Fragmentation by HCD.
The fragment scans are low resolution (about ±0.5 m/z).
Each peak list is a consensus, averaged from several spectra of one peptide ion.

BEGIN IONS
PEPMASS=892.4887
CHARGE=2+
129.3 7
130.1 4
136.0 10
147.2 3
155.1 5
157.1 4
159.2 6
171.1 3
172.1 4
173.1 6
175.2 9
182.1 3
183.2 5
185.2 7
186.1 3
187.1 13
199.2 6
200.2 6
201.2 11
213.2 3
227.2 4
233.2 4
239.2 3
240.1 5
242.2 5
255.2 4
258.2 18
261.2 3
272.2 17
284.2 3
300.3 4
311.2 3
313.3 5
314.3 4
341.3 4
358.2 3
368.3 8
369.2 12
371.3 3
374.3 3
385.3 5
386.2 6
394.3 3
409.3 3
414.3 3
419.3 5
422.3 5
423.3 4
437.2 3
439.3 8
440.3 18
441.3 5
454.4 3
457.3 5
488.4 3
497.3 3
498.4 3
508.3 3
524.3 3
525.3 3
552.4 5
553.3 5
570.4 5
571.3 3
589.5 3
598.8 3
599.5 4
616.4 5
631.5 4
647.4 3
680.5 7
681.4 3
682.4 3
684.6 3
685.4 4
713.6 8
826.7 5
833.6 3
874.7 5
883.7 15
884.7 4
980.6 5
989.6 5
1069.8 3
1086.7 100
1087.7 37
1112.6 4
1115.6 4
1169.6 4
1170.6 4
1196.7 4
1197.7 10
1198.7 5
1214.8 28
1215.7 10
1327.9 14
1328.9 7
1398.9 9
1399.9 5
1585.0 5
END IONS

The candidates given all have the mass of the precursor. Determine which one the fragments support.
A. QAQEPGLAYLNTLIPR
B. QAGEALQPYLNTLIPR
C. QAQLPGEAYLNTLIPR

Answer: B
Matches (b and y ions) = 13 for A, 17 for B and 12 for C.

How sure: firm
Identified fragments: 136.0 is imm Y | 157.1 is y1-H2O | 172.1 is a2 | 175.2 is y1 | 182.1 is b2-H2O | 183.2 is b2-NH3 | 239.2 is b3-H2O | 240.1 is b3-NH3 | 255.2 is y2-NH3 | 272.2 is y2 | 358.2 is a4 | 369.2 is b4-NH3 | 385.3 is y3 | 386.2 is b4 | 439.3 is b5-H2O | 440.3 is b5-NH3 | 441.3 is b5-NH3 13C | 457.3 is b5 | 498.4 is y4 | 552.4 is b6-H2O | 553.3 is b6-NH3 | 570.4 is b6 | 599.5 is y5 | 680.5 is b7-H2O | 713.6 is y6 | 826.7 is y7 | 883.7 is p-H2O(2+) | 989.6 is y8 | 1069.8 is y9-NH3 | 1086.7 is y9 | 1087.7 is y9 13C | 1196.7 is y10-H2O | 1197.7 is y10-NH3 | 1198.7 is y10-NH3 13C | 1214.8 is y10 | 1215.7 is y10 13C | 1327.9 is y11 | 1328.9 is y11 13C | 1398.9 is y12 | 1585.0 is y14